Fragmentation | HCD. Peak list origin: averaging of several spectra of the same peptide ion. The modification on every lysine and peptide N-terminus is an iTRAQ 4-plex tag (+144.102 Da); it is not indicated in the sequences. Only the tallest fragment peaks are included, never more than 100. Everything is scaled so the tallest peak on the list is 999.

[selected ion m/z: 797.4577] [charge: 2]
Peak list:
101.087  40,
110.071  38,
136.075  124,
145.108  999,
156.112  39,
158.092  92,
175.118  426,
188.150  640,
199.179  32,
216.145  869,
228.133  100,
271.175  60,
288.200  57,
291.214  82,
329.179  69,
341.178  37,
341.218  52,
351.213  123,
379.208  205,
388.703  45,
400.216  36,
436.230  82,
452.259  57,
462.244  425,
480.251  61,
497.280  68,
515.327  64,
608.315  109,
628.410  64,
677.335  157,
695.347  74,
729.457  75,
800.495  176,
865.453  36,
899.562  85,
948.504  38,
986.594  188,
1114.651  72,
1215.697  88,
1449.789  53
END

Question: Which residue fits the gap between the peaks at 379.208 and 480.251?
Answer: The interval measures 101.043 and matches threonine (T), residue mass 101.048.

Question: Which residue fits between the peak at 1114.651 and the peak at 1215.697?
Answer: With a residue mass of 101.048, threonine (T) matches the gap of 101.046.

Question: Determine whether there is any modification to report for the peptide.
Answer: No.

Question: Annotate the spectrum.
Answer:
136.075  immonium Y
145.108  intact tag
158.092  y1-NH3+
175.118  y1+
188.150  a1+
216.145  b1+
228.133  internal LN
271.175  y2-NH3+
288.200  y2+
329.179  internal TLN
341.218  internal LNL
351.213  a2+
379.208  b2+
400.216  internal ATLN
452.259  a3+
462.244  b3-H2O+
480.251  b3+
515.327  y4+
608.315  b4+
628.410  y5+
677.335  b5-H2O+
695.347  b5+
729.457  y6+
800.495  y7+
865.453  b7+
899.562  y8+
986.594  y9+
1114.651  y10+
1215.697  y11+

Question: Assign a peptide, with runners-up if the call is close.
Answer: AYTQSVATLNLLR
Assignment confidence: firm

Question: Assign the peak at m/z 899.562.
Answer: The ion at m/z 899.562 is y8+, corresponding to the last 8 residues (VATLNLLR), charge 1+.

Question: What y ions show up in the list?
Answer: y1, y2, y4, y5, y6, y7, y8, y9, y10 and y11.

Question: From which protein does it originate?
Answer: Phospho-2-dehydro-3-deoxyheptonate aldolase 2, chloroplastic (DHS2, Q00218), residues 204 to 216.

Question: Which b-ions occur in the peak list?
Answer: b1, b2, b3, b4, b5 and b7.